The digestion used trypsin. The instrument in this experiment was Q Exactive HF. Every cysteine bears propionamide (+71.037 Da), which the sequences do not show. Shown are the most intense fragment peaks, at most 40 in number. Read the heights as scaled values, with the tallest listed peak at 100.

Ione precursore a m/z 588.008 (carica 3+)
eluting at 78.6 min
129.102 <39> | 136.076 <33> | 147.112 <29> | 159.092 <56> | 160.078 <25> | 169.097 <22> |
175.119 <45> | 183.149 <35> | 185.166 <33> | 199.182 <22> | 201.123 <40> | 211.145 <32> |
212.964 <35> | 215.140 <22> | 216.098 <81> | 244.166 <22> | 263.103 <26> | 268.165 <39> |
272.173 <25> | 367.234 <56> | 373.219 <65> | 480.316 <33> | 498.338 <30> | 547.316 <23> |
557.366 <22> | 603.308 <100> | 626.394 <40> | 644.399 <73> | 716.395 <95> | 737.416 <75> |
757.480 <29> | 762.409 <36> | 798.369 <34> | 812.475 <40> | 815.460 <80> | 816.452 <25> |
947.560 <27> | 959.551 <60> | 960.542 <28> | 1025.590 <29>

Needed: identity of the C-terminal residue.
Arginine, i.e. R.

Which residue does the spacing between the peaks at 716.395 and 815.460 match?
Delta = 99.065; match: valine (V) (residue mass 99.068).

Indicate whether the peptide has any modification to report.
None to report.

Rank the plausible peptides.
PAVVIQEPLVLTEPTR
ID confidence: 99%

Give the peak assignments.
b2 169.10
y1 175.12
internal PL-CO 183.15
internal PL 211.15
internal LT 215.14
b3 268.17
b4 367.23
y3 373.22
b5 480.32
y5 603.31
y6 716.40
b7 737.42
y7 815.46
b8-H2O 816.45
b9 947.56
y9 1025.59

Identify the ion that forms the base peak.
The peak at m/z 603.308 is y5: the last 5 residues (TEPTR), charge 1+.

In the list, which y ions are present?
y1, y3, y5, y6, y7 and y9.